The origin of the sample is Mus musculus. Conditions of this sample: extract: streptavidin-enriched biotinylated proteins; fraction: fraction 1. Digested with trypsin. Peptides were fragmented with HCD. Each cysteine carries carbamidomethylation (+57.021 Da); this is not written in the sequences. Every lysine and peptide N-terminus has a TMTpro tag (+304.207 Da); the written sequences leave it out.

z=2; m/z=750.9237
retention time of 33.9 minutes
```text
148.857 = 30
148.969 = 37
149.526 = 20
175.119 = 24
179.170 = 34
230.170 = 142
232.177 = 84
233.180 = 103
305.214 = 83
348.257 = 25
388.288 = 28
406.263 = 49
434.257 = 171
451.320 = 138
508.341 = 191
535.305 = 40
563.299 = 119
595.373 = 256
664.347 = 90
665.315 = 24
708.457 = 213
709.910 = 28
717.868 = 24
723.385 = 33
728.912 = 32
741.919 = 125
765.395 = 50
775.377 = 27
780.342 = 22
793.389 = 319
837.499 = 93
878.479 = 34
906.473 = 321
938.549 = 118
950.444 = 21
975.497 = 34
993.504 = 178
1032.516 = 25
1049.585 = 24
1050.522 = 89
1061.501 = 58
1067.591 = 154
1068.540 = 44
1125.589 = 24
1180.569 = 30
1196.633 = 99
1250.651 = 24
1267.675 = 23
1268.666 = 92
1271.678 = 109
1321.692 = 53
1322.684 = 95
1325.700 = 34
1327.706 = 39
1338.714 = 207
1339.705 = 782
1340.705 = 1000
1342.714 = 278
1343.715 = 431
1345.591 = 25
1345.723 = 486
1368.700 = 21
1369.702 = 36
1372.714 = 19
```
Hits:
* EETELSGK [99%]
Elemental formula: C52[13C]14H111N11[15N]4O23; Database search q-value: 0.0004; Protein match: Spliceosome associated factor 3, U4/U6 recycling protein (Sart3, Q9JLI8); Organism: Mus musculus; Neutral mass: 1499.833 Da; Residues whose order the peaks leave open: none
Assignments: b5 at 906.473, b4 at 793.389, y3 at 595.373, y4 at 708.457, y2 at 508.341, b6 at 993.504, b1 at 434.257, y7 at 1067.591, y1 at 451.320, prec-H2O++ at 741.919, b2 at 563.299, y6 at 938.549, y5 at 837.499, b3 at 664.347, b7 at 1050.522, cleaved tag at 305.214, a4 at 765.395, a1 at 406.263, a2 at 535.305, a5 at 878.479, b6-H2O at 975.497, b4-H2O at 775.377, b7-H2O at 1032.516, y7-H2O at 1049.585